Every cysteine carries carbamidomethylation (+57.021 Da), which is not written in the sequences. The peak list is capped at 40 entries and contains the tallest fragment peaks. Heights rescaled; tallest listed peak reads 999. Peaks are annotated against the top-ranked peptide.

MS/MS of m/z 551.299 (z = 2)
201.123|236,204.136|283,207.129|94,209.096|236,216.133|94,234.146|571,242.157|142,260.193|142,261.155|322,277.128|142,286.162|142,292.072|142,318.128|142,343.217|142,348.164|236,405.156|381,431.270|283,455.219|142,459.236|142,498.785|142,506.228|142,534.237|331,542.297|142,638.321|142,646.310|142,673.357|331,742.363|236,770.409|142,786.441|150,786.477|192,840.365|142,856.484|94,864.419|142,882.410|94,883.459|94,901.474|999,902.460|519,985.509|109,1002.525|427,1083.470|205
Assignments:
y2 +NK 261.155
y4 +AV 431.270
y6 +NQ 673.357
y7 +L 786.441
y8 +D 901.474
y9 +T 1002.525
b2 +VT 201.123
b7 742.363
y8-H2O 883.459
y9-NH3 985.509
precursor-H2O^2 542.297
Rank 1: VTDLNQAVNK (prob. 99%)
Elemental formula: C46H80N14O17
Calculated monoisotopic mass: 1100.5826 Da
Explained intensity: 37%
Backbone bonds with an ion: 7 of 9
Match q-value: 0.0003
Observed mass: 1100.583 Da

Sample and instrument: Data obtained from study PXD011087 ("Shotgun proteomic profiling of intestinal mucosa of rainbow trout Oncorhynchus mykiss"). Organism of origin: Oncorhynchus mykiss. Sample details: material: posterior intestinal mucosa; treatment: Yersinia ruckeri biotype 2 (A7959-11) bath exposure; time: 3 days post exposure; extract: FASP tryptic digest. Protease used: trypsin. What were the spectra measured on? TripleTOF 5600.